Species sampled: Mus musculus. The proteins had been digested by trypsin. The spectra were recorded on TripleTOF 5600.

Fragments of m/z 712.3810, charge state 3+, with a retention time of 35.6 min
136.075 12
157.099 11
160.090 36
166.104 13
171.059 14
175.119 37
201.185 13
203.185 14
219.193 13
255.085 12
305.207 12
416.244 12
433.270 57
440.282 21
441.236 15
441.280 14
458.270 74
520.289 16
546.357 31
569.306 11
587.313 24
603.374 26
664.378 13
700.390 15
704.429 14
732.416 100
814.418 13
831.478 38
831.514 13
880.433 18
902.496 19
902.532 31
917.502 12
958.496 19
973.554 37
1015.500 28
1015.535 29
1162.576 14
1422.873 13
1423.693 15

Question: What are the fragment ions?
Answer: b4 732.416 | y4 458.270 | b1 433.270 | b5 831.478 | b7 973.554 | y1 175.119 | b6 902.532 | b2 546.357 | y10 1015.500 | b3 603.374 | y5 587.313 | y9 958.496 | y6 700.390 | y11 1162.576 | y5-H2O 569.306

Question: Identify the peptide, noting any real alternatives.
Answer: [+304.2054]-QLGEVAAFGGSNIEPSVR [99%]

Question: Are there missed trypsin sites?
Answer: There are none.

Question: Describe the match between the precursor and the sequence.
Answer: The m/z should be 712.3848 in theory, so the error is -5.3 ppm.